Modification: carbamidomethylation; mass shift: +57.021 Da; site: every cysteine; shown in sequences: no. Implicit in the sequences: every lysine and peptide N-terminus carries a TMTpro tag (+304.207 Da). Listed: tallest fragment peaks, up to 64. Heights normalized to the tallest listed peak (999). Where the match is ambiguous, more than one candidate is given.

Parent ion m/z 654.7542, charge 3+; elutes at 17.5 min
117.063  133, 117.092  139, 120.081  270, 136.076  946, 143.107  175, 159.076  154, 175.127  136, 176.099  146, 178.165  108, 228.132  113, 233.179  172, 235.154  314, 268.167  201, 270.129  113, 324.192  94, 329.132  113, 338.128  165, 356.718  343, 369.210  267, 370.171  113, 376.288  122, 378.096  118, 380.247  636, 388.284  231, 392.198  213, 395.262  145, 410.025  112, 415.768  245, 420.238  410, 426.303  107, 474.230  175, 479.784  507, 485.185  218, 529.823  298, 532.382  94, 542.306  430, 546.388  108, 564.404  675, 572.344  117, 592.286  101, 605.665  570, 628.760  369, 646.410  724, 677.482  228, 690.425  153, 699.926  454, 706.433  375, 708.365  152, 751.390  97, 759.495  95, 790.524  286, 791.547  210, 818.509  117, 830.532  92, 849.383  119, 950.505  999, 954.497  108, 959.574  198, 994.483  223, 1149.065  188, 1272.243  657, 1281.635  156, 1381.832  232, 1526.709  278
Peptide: N[Deamidated]LLLAEVINIIK
How sure: near certain
Mods: deamidation on N1; Formula: C79[13C]14H162N16[15N]4O24; Intensity explained: 16%; Bonds covered: 7 of 11; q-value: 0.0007; Neutral mass: 1961.241 Da; Order not shown by the fragments: V7-N9, I11-K12
Peak assignments:
| m/z | ion |
|---|---|
| 420.24 | b1 |
| 564.40 | y2 |
| 646.41 | b3 |
| 677.48 | y3 |
| 759.50 | b4 |
| 830.53 | b5 |
| 959.57 | b6 |
| 1381.83 | b10-NH3 |

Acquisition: Species: Homo sapiens. The sample: run type: fraction series; material: spinal cord tissue; extract: high-pH reversed-phase peptide fraction; fraction: 28. The proteins underwent trypsin digestion. Spectra from Orbitrap Astral, fragmentation method HCD.